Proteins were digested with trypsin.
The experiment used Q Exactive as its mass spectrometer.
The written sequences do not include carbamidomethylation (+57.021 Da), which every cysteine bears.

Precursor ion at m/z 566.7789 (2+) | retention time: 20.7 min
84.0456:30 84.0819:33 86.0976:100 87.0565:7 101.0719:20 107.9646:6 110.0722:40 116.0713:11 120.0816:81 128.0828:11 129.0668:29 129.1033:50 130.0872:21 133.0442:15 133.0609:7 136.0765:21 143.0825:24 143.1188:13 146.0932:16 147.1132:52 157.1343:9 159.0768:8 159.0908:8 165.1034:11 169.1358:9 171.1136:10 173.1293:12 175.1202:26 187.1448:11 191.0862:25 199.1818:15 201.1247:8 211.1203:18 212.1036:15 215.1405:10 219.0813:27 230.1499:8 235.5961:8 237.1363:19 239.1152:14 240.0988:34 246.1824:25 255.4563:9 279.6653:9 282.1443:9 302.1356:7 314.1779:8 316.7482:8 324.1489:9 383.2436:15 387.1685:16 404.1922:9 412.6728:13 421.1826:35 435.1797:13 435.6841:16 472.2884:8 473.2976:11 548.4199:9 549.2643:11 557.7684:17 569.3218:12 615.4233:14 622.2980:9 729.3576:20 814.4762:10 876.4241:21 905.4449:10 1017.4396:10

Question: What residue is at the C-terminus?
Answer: Lysine, i.e. K.

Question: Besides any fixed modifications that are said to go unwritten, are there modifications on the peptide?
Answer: No.

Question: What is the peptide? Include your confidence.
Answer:
  QQFCWHVK (confidence 99%)

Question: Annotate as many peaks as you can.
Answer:
y1 147.1132
y2 246.1824
y3 383.2436
y4 569.3218
y5 729.3576
y6 876.4241
b3 404.1922
y1-H2O 129.1033
y1-NH3 130.0872
b2-H2O 239.1152
b2-NH3 240.0988
b3-NH3 387.1685
b6-H2O(2+) 435.1797
a1 101.0719
parent-H2O(2+) 557.7684
imm Q-NH3 84.0456
imm K-NH3 84.0819
imm H 110.0722
imm F 120.0816
imm C(cam) 133.0442
imm W 159.0908

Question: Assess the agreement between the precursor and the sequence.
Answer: From the calculated m/z, 566.7715, an error of +13.1 ppm follows.

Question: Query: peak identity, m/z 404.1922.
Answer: What appears at m/z 404.1922 is b3, namely the first 3 residues (QQF), charge 1+.

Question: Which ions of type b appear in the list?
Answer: b3.

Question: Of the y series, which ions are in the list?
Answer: y1, y2, y3, y4, y5 and y6.